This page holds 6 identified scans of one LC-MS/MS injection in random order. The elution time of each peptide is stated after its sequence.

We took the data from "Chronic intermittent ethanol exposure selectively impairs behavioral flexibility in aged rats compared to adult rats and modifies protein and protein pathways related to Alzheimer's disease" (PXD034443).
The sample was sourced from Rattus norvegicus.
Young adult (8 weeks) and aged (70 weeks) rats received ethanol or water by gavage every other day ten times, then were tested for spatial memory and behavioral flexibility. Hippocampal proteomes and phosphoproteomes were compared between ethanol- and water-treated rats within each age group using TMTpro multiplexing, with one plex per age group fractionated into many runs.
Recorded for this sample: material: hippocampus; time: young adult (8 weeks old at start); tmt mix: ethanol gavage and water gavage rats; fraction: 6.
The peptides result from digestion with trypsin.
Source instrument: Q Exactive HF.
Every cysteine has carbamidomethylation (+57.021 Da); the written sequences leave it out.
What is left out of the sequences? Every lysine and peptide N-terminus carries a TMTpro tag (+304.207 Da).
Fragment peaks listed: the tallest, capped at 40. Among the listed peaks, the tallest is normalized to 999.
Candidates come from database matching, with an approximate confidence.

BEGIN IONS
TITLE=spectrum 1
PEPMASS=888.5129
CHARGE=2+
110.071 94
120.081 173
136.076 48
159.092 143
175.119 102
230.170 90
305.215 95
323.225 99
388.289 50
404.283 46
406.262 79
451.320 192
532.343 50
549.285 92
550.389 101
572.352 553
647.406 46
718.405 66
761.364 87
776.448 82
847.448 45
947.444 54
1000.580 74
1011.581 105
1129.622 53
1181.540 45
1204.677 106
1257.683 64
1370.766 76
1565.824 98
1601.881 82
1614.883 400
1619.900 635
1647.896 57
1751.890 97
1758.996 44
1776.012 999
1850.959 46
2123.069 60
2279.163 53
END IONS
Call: TLQELSIDGLLNR (0.99)
Ions assigned: y1 (175.12) | tag ion (305.22) | b1 (406.26) | y5 (572.35) | b3 (647.41) | b4 (776.45) | y9 (1000.58) | y10 (1129.62) | b8 (1204.68) | y11 (1257.68) | y12 (1370.77) | prec (1776.01)
RT (min): 98.1

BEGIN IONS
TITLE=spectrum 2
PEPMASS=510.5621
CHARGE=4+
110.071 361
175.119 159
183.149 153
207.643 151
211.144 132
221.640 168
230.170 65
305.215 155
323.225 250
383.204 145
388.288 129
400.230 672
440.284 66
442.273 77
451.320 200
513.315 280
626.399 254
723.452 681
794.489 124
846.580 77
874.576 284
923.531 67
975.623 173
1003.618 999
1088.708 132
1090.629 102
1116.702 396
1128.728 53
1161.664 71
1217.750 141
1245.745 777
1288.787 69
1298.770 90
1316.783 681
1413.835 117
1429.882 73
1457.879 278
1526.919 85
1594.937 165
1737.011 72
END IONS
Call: HKELEAPLIPQR (0.99)
Ions assigned: H immonium (110.07) | y1 (175.12) | int PL-CO (183.15) | int PL (211.14) | b1++ (221.64) | tag ion (305.22) | y3-NH3 (383.20) | y3 (400.23) | b1 (442.27) | y4 (513.32) | y5 (626.40) | y6 (723.45) | y7 (794.49) | a2 (846.58) | b2 (874.58) | y8 (923.53) | a3 (975.62) | b3 (1003.62) | a4 (1088.71) | b4 (1116.70) | a5 (1217.75) | b5 (1245.75) | a6 (1288.79) | b6-H2O (1298.77) | b6 (1316.78) | b7 (1413.84) | b8 (1526.92)
RT (min): 53.6

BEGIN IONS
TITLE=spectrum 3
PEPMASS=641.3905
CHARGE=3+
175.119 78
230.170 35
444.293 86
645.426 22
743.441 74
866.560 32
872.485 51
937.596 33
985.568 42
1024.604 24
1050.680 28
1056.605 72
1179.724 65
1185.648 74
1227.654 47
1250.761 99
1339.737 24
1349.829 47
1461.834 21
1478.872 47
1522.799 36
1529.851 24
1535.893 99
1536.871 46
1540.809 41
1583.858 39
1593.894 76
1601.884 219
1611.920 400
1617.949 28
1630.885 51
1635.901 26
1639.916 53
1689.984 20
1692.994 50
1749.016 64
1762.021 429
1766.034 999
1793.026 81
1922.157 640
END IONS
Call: KEALEAVEGLVR (0.99)
Ions assigned: y1 (175.12) | y4 (444.29) | y7 (743.44) | b2 (866.56) | y8 (872.49) | b3 (937.60) | y9 (985.57) | b4 (1050.68) | y10 (1056.61) | b5 (1179.72) | y11 (1185.65) | b6 (1250.76) | b7 (1349.83) | b8-NH3 (1461.83) | b8 (1478.87) | b9 (1535.89) | prec (1922.16)
RT (min): 85.6

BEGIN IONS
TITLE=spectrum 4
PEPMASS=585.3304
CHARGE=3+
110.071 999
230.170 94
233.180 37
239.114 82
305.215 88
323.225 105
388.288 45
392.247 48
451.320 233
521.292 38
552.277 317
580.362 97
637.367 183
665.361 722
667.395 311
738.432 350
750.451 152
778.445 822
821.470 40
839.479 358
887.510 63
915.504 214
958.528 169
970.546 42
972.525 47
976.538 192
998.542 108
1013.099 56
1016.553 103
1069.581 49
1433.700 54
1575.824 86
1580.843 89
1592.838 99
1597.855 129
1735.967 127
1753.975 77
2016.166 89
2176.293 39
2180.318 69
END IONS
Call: SCLIHTASEK (0.99)
Ions assigned: H immonium (110.07) | int HT (239.11) | tag ion (305.22) | b1 (392.25) | y1 (451.32) | b2 (552.28) | y2 (580.36) | a3 (637.37) | b3 (665.36) | y3 (667.40) | y4 (738.43) | a4 (750.45) | b4 (778.45) | y5-H2O (821.47) | y5 (839.48) | a5 (887.51) | b5 (915.50) | y6-H2O (958.53) | y6 (976.54) | b6-H2O (998.54) | b6 (1016.55) | b7-H2O (1069.58) | prec (1753.98)
RT (min): 46.4

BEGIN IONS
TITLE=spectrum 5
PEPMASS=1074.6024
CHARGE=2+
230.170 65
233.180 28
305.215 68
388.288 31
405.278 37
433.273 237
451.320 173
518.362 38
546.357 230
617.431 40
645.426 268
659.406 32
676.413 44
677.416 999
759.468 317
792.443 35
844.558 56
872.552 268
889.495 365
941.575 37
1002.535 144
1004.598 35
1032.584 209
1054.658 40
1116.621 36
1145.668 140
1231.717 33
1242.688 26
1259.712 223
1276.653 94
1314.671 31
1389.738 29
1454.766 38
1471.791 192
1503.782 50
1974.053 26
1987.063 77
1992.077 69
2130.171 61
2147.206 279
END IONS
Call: QLVNICINPDPEK (0.99)
Ions assigned: tag ion (305.22) | a1 (405.28) | b1 (433.27) | y1 (451.32) | a2 (518.36) | b2 (546.36) | a3 (617.43) | b3 (645.43) | y3-H2O (659.41) | y3 (677.42) | b4 (759.47) | y4 (792.44) | a5 (844.56) | b5 (872.55) | y5 (889.50) | b6 (1032.58) | y7 (1116.62) | b7 (1145.67) | a8 (1231.72) | b8-NH3 (1242.69) | b8 (1259.71) | y8 (1276.65) | y9 (1389.74) | b10-NH3 (1454.77) | b10 (1471.79) | y10 (1503.78)
RT (min): 87.5

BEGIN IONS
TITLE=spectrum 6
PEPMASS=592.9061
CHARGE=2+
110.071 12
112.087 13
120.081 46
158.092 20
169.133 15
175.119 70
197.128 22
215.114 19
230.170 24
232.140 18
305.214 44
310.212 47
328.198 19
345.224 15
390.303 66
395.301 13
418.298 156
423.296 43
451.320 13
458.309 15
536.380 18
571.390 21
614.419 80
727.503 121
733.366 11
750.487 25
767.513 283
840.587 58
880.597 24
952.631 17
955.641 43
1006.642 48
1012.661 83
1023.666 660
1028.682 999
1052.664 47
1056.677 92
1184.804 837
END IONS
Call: LPVLLLGR (0.99)
Ions assigned: R-NH3 immonium (112.09) | y1-NH3 (158.09) | y1 (175.12) | y2-NH3 (215.11) | y2 (232.14) | tag ion (305.21) | int PVL (310.21) | y3-NH3 (328.20) | y3 (345.22) | a1 (390.30) | b1 (418.30) | int PVLL (423.30) | y4 (458.31) | int PVLLL (536.38) | y5 (571.39) | b3 (614.42) | b4 (727.50) | y7-NH3 (750.49) | y7 (767.51) | b5 (840.59) | prec (1184.80)
RT (min): 99.0